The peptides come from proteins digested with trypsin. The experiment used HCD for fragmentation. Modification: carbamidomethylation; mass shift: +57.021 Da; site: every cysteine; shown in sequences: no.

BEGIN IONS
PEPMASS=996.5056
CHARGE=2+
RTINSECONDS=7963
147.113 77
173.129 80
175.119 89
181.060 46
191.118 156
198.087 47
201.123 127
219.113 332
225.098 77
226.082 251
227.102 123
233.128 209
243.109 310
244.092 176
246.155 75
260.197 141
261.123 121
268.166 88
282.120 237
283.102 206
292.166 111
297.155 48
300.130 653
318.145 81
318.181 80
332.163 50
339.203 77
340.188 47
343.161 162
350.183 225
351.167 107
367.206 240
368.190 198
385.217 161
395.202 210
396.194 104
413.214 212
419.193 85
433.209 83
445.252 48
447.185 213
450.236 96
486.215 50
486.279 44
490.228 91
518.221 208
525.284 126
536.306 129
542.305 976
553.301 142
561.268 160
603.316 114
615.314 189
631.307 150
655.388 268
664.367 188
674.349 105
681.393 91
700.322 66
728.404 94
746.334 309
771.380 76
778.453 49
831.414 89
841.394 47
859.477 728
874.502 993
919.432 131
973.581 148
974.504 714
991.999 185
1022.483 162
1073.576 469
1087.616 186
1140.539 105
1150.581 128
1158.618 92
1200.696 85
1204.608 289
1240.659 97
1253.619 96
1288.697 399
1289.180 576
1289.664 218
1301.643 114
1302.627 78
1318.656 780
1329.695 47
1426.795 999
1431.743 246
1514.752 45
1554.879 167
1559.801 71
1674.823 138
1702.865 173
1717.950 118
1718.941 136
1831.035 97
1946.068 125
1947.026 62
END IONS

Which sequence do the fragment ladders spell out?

Given a precursor m/z of 996.5056 and a charge of 2+, the neutral mass equals 1990.997 Da.

y series, C-terminal residue first, counted from water plus a proton (19.018):
y1 175.119: +156.101 = R
y2 246.155: +71.036 = A
y4 445.252: +199.097 = a gap (could be A + Q, in either order)
y5 542.305: +97.053 = P
y6 655.388: +113.083 = L/I
y8 859.477: +204.089 = a gap (could be F + G, in either order)
y9 974.504: +115.027 = D
y10 1073.576: +99.072 = V
y11 1204.608: +131.032 = M
y12 1318.656: +114.048 = N
y13 1431.743: +113.087 = L/I
y14 1559.801: +128.058 = Q
y15 1674.823: +115.022 = D
Going from the last y ion to the whole peptide (MH+): 317.18 = a gap of unknown composition

In the b series, reading runs from the N-terminus and begins at a proton (1.007):
b2 219.113: +218.106 = a gap (could be A + F, in either order)
b3 318.181: +99.068 = V
b4 433.209: +115.028 = D
b5 561.268: +128.059 = Q
b6 674.349: +113.081 = L/I
b8 919.432: +245.083 = a gap (could be M + N, in either order)

That gives [218.106 Da]VDQLNMVD[204.089 Da]LP[199.097 Da]AR; these steps do not settle the rest. L is written for L/I.

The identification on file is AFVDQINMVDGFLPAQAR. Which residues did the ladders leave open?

218.106 Da is AF, whose residues add up to 218.106.
204.089 Da is GF, whose residues add up to 204.090.
199.097 Da is AQ, whose residues add up to 199.096.
Its calculated mass is 1990.993 Da, and the precursor gives 1990.997.

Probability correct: 0.99
Fragment annotation: y(5)+ (542.305); y(12)+ (1318.656); y(8)+ (859.477); y(9)+ (974.504); y(10)+ (1073.576); b(2)+ (219.113); y(11)+ (1204.608); y(6)+ (655.388); y(13)+ (1431.743); internal PAQA (368.190); internal VDQ (343.161); b(5)+ (561.268); a(2)+ (191.118); y(15)+ (1674.823); b(8)+ (919.432); b(6)+ (674.349); internal FVDQ (490.228); y(1)+ (175.119); internal VDGF (419.193); b(4)+ (433.209); b(3)+ (318.181); y(2)+ (246.155); y(14)+ (1559.801); internal PAQ (297.155); y(4)+ (445.252)